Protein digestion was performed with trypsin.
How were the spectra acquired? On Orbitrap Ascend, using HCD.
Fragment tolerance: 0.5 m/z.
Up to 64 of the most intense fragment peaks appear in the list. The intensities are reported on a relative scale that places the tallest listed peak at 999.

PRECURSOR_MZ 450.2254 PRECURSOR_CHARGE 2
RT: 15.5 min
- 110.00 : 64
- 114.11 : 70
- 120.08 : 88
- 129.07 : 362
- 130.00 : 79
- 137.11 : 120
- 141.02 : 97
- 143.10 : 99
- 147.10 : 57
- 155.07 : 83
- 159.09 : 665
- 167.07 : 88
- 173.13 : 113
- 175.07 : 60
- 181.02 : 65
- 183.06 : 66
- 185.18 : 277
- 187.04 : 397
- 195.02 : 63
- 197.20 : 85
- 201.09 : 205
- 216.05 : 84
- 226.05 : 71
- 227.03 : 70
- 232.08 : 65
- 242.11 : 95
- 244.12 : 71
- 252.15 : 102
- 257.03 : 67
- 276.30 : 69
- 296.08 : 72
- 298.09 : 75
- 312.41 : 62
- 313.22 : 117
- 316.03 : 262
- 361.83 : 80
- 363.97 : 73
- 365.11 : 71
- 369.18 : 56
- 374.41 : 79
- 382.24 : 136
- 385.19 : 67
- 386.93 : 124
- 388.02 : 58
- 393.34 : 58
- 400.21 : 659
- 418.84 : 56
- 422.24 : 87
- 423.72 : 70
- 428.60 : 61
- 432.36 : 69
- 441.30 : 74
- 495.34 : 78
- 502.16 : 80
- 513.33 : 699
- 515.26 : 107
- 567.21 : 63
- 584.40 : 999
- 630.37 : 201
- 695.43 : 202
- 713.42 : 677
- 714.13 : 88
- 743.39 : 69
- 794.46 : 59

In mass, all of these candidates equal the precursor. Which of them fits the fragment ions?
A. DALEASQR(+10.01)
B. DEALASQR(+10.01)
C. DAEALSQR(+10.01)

The answer is C. Ion matches (b and y): 5 for A, 5 for B and 10 for C.

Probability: 0.99
Peak identities: 159.09 -> a2; 167.07 -> y1-18; 185.18 -> y1; 187.04 -> b2; 298.09 -> b3-18; 313.22 -> y2; 316.03 -> b3; 369.18 -> b4-18; 382.24 -> y3-18; 400.21 -> y3; 441.30 -> p-18^2+; 495.34 -> y4-18; 513.33 -> y4; 584.40 -> y5; 695.43 -> y6-18; 713.42 -> y6